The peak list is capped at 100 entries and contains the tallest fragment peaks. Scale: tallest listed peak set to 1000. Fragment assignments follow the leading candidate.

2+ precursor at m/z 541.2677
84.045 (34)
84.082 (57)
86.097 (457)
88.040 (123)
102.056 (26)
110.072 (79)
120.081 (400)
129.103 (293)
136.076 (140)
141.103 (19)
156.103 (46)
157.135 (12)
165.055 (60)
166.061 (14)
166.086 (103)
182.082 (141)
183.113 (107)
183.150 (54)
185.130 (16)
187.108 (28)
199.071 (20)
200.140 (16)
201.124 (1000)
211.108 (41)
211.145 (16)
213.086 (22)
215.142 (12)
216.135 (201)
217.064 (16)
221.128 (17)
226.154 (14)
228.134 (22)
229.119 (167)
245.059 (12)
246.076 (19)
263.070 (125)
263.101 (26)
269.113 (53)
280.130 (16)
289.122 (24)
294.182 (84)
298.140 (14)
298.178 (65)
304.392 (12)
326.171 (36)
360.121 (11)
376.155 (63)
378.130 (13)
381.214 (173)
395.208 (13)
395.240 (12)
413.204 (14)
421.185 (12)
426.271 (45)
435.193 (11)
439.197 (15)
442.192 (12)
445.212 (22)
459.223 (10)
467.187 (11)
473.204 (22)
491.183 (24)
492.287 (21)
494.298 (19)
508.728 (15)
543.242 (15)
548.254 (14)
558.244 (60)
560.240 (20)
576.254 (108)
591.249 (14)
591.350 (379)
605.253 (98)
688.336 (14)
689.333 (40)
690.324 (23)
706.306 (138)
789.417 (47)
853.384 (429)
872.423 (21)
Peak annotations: 166.086 -> y1 +F, 294.182 -> y2 +K, 381.214 -> y3 +S, 494.298 -> y4 +I, 591.350 -> y5 +P, 229.119 -> b2 +DI, 376.155 -> b3 +M(ox), 491.183 -> b4 +D, 789.417 -> y7-CH4SO, 211.108 -> b2-H2O, 88.040 -> a1, 201.124 -> a2, 183.150 -> int PI-CO, 211.145 -> int PI, 213.086 -> int DP, 216.135 -> int SK, 263.070 -> int M(ox)D, 298.178 -> int PIS, 326.171 -> int DPI, 360.121 -> int M(ox)DP, 413.204 -> int DPIS, 426.271 -> int PISK, 473.204 -> int IM(ox)DP, 84.082 -> immonium K-NH3, 86.097 -> immonium L/I, 120.081 -> immonium F
ID: DIM(ox)DPISKF
Assignment confidence: 0.99
PTMs: oxidation on M3 | Error: +4.3 ppm | Explained intensity: 60% | Bonds covered: 7 of 8 | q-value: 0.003 | Observed mass: 1080.521 Da

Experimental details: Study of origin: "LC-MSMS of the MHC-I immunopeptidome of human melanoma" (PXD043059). Source organism: Homo sapiens. The sample: extract: MHC class I immunoprecipitated peptides. Undigested sample; no protease applied. Mass spectrometer used: orbitrap.